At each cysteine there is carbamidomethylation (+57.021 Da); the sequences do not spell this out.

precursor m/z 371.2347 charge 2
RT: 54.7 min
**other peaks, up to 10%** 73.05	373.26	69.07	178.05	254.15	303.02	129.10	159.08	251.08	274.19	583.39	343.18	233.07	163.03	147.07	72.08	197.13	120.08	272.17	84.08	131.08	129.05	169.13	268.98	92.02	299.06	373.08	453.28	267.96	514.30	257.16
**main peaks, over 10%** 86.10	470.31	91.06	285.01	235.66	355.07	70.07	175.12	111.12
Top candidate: ASLPVVR
Certainty: 0.99
Also possible: none
Calculated monoisotopic mass: 740.4545 Da
Error: +0.5 ppm
Bonds covered: 5 of 6
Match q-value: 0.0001
Observed mass: 740.455 Da
Residues whose order the peaks leave open: A1-S2
Fragment assignments: imm L/I 86.10 | y4 470.31 | y4^2+ 235.66 | imm P 70.07 | y1 175.12 | y3 373.26 | b3-18 254.15 | b2 159.08 | y2 274.19 | y5 583.39 | imm V 72.08 | int PV 197.13 | a2 131.08 | int PV-28 169.13 | y4-17 453.28 | y2-17 257.16

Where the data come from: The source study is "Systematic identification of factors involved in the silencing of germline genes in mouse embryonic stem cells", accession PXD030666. The sample was prepared from Mus musculus. The sample: material: embryonic stem cells; genotype: Usp7 knockout; treatment: anti-USP7 immunoprecipitation; extract: USP7 immunoprecipitate. The protein sample was treated with trypsin for digestion. Spectra were acquired on Q Exactive Plus.